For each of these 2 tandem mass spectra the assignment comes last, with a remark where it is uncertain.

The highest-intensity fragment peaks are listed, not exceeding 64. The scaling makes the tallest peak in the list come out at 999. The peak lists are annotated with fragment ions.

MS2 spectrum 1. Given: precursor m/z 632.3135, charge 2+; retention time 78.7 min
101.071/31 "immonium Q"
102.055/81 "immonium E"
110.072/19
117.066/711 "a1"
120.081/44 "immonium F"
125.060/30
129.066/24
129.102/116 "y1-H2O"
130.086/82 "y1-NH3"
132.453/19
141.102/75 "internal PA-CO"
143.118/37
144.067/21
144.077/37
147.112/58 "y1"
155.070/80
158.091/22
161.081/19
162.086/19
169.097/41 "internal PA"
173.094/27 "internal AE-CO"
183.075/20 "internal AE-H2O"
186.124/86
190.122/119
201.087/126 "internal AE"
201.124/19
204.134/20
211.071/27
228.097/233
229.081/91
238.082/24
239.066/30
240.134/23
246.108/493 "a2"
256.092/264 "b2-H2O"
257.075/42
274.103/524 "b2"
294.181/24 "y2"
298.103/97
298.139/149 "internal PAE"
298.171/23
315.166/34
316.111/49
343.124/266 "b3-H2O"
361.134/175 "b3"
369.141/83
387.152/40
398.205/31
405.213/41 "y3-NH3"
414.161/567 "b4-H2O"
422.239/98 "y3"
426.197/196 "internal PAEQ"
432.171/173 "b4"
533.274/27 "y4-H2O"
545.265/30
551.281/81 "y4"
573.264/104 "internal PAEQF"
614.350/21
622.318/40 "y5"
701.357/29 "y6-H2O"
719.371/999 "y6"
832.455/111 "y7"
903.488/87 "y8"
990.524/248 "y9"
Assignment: (+57.02)-SESAIPAEQFK
Confidence: fair

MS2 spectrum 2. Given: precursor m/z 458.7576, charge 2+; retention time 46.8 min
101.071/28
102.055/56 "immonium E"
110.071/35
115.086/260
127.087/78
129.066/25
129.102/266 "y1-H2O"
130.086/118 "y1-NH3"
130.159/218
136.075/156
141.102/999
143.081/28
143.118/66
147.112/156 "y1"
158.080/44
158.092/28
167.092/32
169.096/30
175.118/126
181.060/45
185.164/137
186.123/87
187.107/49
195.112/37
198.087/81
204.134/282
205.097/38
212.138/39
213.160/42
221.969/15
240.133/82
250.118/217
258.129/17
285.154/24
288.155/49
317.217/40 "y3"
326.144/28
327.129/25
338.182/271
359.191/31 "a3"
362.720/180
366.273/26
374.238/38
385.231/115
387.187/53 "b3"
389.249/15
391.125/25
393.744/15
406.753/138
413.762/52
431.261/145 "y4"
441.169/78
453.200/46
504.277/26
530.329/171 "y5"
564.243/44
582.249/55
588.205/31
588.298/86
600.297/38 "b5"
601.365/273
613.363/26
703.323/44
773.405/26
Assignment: (+57.02)-SELVNVAK
Confidence: speculative

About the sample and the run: Protease for the digest: trypsin. Recorded with HCD fragmentation (instrument: Q Exactive).